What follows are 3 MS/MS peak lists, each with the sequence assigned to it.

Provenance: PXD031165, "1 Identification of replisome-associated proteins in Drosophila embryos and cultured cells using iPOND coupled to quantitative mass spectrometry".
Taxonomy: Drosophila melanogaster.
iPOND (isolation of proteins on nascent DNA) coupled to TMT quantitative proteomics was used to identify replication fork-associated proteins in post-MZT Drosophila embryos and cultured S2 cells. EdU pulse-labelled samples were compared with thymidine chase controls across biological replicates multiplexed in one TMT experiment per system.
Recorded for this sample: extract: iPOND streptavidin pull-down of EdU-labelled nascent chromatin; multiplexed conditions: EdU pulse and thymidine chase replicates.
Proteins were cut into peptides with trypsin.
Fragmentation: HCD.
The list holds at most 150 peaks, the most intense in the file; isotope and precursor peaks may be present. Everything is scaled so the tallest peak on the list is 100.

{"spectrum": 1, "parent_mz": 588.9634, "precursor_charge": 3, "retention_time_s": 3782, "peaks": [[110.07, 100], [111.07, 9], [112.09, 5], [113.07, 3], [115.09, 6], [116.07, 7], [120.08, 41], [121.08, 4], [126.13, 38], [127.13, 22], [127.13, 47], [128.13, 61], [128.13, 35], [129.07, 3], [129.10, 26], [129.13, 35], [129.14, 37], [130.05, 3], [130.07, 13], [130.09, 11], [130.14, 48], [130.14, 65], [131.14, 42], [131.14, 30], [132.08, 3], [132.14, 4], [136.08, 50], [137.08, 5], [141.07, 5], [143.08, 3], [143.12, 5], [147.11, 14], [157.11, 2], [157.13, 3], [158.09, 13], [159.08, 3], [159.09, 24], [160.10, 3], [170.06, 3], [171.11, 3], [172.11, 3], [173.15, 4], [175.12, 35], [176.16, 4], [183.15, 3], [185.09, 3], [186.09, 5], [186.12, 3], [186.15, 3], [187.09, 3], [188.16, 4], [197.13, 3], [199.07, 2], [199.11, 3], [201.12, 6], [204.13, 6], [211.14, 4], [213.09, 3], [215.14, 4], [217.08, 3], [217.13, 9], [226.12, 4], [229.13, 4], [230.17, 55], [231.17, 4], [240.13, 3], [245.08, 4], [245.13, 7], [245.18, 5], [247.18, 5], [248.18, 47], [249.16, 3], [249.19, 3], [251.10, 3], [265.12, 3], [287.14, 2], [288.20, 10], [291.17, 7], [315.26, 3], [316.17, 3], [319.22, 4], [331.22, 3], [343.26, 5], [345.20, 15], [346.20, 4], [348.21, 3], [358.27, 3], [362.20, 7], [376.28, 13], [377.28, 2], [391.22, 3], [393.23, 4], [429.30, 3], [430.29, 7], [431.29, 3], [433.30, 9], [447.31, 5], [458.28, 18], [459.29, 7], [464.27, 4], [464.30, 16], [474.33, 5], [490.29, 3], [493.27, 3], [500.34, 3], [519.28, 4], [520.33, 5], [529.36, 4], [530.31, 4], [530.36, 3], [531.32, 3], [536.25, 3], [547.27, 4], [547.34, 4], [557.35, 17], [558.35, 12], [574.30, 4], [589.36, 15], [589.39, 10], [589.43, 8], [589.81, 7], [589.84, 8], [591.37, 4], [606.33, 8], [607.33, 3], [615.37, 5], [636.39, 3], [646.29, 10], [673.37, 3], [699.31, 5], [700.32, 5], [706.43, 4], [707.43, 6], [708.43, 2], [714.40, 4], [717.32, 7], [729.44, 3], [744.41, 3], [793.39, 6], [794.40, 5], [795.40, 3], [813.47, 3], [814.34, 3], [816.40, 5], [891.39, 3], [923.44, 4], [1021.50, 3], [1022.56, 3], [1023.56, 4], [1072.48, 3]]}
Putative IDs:
#1 [TMT6plex]-DIVHSGLDYTMER | secure
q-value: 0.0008
Ions assigned:
  110.07 Imm-H
  111.07 Imm-H 13C
  112.09 Imm-R-NH3
  126.13 tag reporter
  127.13 tag reporter
  127.13 tag reporter
  128.13 tag reporter
  128.13 tag reporter
  129.13 tag reporter
  129.14 tag reporter
  130.14 tag reporter
  130.14 tag reporter
  131.14 tag reporter
  131.14 tag reporter
  132.14 tag reporter 13C
  136.08 Imm-Y
  137.08 Imm-Y 13C
  157.11 y1-H2O
  158.09 y1-NH3
  175.12 y1
  230.17 tag ion
  231.17 tag ion 13C
  287.14 y2-NH3
  345.20 b1
  346.20 b1 13C
  391.22 b5 2+
  430.29 a2
  431.29 a2 13C
  458.28 b2
  459.29 b2 13C
  529.36 a3
  530.36 a3 13C
  536.25 y4
  557.35 b3
  558.35 b3 13C
  699.31 y5
  814.34 y6

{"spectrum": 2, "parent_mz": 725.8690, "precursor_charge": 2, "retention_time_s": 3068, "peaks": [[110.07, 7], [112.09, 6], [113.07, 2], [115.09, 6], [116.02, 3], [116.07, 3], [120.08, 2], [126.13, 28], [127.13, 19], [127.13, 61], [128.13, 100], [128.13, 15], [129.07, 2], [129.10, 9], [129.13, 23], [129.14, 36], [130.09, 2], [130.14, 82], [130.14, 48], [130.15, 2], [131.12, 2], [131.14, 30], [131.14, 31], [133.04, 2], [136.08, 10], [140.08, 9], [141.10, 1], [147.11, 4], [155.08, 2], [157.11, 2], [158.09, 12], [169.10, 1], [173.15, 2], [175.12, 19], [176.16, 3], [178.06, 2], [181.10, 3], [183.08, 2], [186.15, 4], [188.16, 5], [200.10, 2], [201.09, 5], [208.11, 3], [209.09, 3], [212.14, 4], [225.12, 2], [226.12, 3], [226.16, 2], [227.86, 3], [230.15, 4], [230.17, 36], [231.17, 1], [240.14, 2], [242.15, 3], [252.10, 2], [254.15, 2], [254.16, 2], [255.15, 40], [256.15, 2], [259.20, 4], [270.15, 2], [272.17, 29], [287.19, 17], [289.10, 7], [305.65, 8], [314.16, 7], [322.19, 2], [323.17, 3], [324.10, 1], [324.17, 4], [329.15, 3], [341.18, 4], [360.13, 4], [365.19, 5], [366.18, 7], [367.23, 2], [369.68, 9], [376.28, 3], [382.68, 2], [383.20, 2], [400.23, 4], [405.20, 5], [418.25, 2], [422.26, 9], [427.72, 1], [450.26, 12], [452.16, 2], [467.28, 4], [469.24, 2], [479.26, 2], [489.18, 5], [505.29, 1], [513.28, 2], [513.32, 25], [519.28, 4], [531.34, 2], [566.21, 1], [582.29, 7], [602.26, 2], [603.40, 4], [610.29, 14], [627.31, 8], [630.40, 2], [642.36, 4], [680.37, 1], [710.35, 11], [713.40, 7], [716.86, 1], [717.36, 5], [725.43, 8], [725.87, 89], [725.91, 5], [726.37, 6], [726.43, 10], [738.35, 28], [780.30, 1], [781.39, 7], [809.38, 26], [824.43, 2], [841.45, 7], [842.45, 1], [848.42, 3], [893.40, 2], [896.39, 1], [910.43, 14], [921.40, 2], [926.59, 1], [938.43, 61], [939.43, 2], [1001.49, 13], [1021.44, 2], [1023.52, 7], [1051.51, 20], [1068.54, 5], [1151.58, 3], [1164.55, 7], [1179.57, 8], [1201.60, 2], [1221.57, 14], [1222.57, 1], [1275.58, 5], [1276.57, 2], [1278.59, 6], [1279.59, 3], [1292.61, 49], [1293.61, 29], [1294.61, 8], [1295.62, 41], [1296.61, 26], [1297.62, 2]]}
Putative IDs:
#1 [TMT6plex]-GYC[Carbamidomethyl]QAELQPR | secure
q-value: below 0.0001
Ions assigned:
  112.09 Imm-R-NH3
  126.13 tag reporter
  127.13 tag reporter
  127.13 tag reporter
  128.13 tag reporter
  128.13 tag reporter
  129.13 tag reporter
  129.14 tag reporter
  130.14 tag reporter
  130.14 tag reporter
  130.15 tag reporter
  131.14 tag reporter
  131.14 tag reporter
  133.04 Imm-C(cam)
  136.08 Imm-Y
  157.11 y1-H2O
  158.09 y1-NH3
  175.12 y1
  183.08 int(AE-H2O)
  200.10 int(QA)
  201.09 int(AE)
  226.12 int(QP)
  230.17 tag ion
  231.17 tag ion 13C
  242.15 int(LQ)
  254.16 y2-H2O
  255.15 y2-NH3
  256.15 y2-NH3 13C
  259.20 a1
  272.17 y2
  287.19 b1
  289.10 int(C[Carbamidomethyl]Q)
  324.10 int(YC[Carbamidomethyl])
  329.15 int(QAE)
  360.13 int(C[Carbamidomethyl]QA)
  383.20 y3-NH3
  400.23 y3
  422.26 a2
  450.26 b2
  452.16 int(YC[Carbamidomethyl]Q)
  489.18 int(C[Carbamidomethyl]QAE)
  513.32 y4
  582.29 a3
  610.29 b3
  642.36 y5
  710.35 a4
  713.40 y6
  716.86 prec-H2O 2+
  717.36 prec-NH3 2+
  725.87 prec 2+
  726.37 prec 2+ 13C
  738.35 b4
  781.39 a5
  809.38 b5
  824.43 y7-NH3
  841.45 y7
  842.45 y7 13C
  910.43 a6
  921.40 b6-NH3
  938.43 b6
  939.43 b6 13C
  1001.49 y8
  1023.52 a7
  1051.51 b7
  1151.58 a8
  1164.55 y9
  1179.57 b8

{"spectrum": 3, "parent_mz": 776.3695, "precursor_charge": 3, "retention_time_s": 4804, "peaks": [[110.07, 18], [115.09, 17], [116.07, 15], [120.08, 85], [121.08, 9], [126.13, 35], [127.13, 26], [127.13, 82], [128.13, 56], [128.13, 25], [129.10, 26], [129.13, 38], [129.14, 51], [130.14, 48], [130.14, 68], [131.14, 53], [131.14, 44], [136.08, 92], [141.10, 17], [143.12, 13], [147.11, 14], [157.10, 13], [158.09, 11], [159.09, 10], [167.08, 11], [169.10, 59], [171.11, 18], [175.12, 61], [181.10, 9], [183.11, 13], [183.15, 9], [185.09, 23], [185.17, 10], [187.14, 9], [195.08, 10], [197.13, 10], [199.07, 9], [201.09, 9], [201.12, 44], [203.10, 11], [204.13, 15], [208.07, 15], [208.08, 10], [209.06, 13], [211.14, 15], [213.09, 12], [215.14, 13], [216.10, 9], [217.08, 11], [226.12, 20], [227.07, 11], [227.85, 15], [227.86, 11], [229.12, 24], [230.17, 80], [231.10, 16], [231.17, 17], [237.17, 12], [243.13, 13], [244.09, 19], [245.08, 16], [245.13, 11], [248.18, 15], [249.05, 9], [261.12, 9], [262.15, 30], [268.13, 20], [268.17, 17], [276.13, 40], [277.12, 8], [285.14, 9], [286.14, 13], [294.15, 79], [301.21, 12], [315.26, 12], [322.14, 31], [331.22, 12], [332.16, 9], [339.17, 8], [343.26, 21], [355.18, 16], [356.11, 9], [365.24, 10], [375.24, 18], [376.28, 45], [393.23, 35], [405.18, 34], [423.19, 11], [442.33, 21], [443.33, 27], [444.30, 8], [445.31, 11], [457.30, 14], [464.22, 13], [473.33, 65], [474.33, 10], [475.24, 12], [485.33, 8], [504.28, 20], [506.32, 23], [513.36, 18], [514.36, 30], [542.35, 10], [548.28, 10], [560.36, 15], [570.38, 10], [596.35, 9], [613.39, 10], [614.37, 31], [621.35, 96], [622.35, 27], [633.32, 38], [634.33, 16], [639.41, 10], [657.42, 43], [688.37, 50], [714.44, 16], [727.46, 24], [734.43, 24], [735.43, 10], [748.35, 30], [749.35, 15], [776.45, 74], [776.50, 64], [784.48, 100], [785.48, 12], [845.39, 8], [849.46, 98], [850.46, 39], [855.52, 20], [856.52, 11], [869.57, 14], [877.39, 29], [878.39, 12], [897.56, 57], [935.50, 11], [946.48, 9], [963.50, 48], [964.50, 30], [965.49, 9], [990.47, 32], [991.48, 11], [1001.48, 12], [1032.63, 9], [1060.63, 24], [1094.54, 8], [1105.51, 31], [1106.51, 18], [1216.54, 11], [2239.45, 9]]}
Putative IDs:
#1 [TMT6plex]-YIDLDNMQDLEDEEISR | secure
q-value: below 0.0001
Ions assigned:
  126.13 tag reporter
  127.13 tag reporter
  127.13 tag reporter
  128.13 tag reporter
  128.13 tag reporter
  129.13 tag reporter
  129.14 tag reporter
  130.14 tag reporter
  130.14 tag reporter
  131.14 tag reporter
  131.14 tag reporter
  136.08 Imm-Y
  158.09 y1-NH3
  175.12 y1
  230.17 tag ion
  231.17 tag ion 13C
  245.13 y2-NH3
  262.15 y2
  365.24 a1
  375.24 y3
  393.23 b1
  504.28 y4
  506.32 b2
  621.35 b3
  622.35 b3 13C
  633.32 y5
  634.33 y5 13C
  734.43 b4
  735.43 b4 13C
  748.35 y6
  749.35 y6 13C
  849.46 b5
  850.46 b5 13C
  877.39 y7
  878.39 y7 13C
  935.50 a6
  946.48 b6-NH3
  963.50 b6
  964.50 b6 13C
  990.47 y8
  991.48 y8 13C
  1094.54 b7
  1105.51 y9
  1106.51 y9 13C
  1216.54 y10-NH3